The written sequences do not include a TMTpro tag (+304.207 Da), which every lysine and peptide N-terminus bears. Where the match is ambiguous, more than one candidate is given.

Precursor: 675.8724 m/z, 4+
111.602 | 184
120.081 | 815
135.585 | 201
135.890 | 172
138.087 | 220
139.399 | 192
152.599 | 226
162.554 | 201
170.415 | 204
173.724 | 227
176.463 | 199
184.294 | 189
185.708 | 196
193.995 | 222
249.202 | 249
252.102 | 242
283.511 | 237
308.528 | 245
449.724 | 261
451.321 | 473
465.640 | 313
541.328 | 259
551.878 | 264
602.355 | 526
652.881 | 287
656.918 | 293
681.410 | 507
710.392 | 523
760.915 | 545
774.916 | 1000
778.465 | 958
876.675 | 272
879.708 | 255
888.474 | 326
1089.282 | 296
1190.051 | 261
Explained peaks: 451.321 is y1, 681.410 is y3, 778.465 is y4, 602.355 is b5(2+), 652.881 is b6(2+), 710.392 is b7(2+), 774.916 is b8(2+), 888.474 is b10(2+), 120.081 is imm(F)
Assignment: GFKFDTDELNFPTEK
Match confidence: 99%
Modified residues: only the fixed ones | Precursor error: -0.9 ppm | Share of listed intensity explained: 45% | Backbone bonds with an ion: 8 of 14 | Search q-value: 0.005 | Source protein: Sodium/potassium-transporting ATPase subunit alpha-2 (Atp1a2, Q6PIE5)

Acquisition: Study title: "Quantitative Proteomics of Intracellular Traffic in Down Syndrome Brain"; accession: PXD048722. Biological source: Mus musculus. Cortex synaptic (Triton-insoluble) fraction; urea/thiourea extraction, barocycler trypsin digestion, TMTpro 16plex labelling, high-pH reversed-phase fractionation with concatenation; nanoLC C18 on Orbitrap Eclipse with FAIMS (CV -45/-60/-75), HCD MS2. Recorded for this sample: strain: Ts65Dn x B6C3F1 offspring; material: cerebral cortex synaptic fraction; extract: Triton-insoluble synaptic fraction. Digestion protease: trypsin.